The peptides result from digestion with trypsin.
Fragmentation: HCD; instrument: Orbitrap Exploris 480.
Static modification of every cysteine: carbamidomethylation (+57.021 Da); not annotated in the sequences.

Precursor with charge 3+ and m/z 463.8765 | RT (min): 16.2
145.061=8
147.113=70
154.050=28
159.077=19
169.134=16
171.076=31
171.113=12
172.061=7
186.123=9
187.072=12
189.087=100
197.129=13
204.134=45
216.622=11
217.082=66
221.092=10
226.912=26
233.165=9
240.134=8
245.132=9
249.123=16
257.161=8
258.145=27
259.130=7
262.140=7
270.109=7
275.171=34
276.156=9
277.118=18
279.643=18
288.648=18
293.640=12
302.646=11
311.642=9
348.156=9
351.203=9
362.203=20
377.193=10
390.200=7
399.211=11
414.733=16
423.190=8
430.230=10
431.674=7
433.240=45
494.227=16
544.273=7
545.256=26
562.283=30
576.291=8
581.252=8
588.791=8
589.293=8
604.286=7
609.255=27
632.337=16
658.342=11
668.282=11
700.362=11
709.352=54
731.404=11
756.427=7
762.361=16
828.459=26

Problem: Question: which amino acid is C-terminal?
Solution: K, lysine.

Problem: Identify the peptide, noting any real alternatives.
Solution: YRGM(+15.99)GSLDAM(+15.99)EK - 99%

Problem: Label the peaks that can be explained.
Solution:
147.11 y1
258.15 y2-18
259.13 y2-17
276.16 y2
377.19 b3
423.19 y3
430.23 y4-64
494.23 y4
545.26 y5-64
581.25 b5
604.29 b6-64
609.26 y5
658.34 y6-64
668.28 b6

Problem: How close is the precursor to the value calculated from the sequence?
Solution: Error +0.9 ppm vs. calculated m/z 463.8761.